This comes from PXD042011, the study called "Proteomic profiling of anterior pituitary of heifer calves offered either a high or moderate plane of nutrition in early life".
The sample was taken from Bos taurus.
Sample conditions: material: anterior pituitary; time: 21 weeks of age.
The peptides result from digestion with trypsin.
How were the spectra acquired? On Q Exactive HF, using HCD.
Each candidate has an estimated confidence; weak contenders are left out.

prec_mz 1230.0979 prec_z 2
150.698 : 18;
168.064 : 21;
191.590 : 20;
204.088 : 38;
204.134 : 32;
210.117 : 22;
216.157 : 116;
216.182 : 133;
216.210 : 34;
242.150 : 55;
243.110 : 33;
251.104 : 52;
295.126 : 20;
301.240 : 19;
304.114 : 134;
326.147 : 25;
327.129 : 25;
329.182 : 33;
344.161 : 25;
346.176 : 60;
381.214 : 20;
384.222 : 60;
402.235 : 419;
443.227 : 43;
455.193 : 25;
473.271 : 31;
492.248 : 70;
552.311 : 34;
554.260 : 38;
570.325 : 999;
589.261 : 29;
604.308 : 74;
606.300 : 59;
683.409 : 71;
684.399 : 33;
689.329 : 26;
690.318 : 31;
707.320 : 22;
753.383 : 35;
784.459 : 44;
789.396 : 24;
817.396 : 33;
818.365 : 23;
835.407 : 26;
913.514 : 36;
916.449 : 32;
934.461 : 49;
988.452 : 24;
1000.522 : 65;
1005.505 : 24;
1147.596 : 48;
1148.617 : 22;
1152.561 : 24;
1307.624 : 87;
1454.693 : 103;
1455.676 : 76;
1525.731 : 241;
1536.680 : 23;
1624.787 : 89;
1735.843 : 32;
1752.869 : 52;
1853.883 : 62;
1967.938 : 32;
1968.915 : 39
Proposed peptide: YSIQNTQVAFC[Carbamidomethyl]FSETIPAPTGK [99%]
Theoretical neutral mass: 2458.1839 Da | Precursor error: -1.1 ppm | Matched intensity: 75% | Bond coverage: 17 of 21 | Residues the ladder does not order: Y1-S2, I3-Q4, P19-T20, G21-K22
Assignments: [(570.325, "y6"), (402.235, "y4"), (1525.731, "y14"), (1454.693, "y13"), (1624.787, "y15"), (1307.624, "y12"), (683.409, "y7"), (492.248, "b4"), (1000.522, "y10"), (1853.883, "y17"), (384.222, "y4-18"), (346.176, "b3-18"), (606.300, "b5"), (242.150, "int IQ"), (1752.869, "y16"), (251.104, "b2"), (934.461, "b8"), (1147.596, "y11"), (784.459, "y8"), (443.227, "int SIQN"), (1968.915, "b17-18"), (913.514, "y9"), (552.311, "y6-18"), (329.182, "int SIQ"), (243.110, "int QN"), (817.396, "b7-18"), (1735.843, "y16-17"), (916.449, "b8-18"), (1967.938, "y18"), (204.134, "y2"), (690.318, "b6-17"), (473.271, "y5"), (589.261, "b5-17"), (835.407, "b7"), (689.329, "b6-18"), (1005.505, "b9"), (1152.561, "b10"), (818.365, "b7-17")]